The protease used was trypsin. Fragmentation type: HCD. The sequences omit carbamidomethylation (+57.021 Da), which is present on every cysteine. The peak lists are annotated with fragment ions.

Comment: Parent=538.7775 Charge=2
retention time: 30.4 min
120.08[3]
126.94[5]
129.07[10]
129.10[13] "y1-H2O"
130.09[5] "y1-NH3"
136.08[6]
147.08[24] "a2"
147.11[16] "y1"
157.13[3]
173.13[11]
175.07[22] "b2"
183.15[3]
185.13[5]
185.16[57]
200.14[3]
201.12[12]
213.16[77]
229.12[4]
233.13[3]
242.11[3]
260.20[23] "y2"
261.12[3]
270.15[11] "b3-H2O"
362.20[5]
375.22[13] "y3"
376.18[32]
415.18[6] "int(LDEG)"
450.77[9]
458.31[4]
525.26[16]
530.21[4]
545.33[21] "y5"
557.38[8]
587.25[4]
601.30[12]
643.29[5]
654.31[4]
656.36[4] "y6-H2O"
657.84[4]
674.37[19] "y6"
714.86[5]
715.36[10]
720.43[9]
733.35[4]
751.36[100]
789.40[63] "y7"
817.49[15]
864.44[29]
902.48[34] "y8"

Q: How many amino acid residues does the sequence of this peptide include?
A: A total of 10 residues.

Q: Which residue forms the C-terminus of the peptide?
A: Residue: lysine (K).

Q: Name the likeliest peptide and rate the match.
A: SSLDEGIDLK (99%)

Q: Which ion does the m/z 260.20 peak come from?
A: The ion y2 gives the peak at m/z 260.20; it corresponds to the last 2 residues (LK), charge 1+.

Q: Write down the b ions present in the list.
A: b2.

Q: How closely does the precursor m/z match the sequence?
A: The expected m/z is 538.7771, making the error +0.7 ppm.

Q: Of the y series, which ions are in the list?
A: y1, y2, y3, y5, y6, y7 and y8.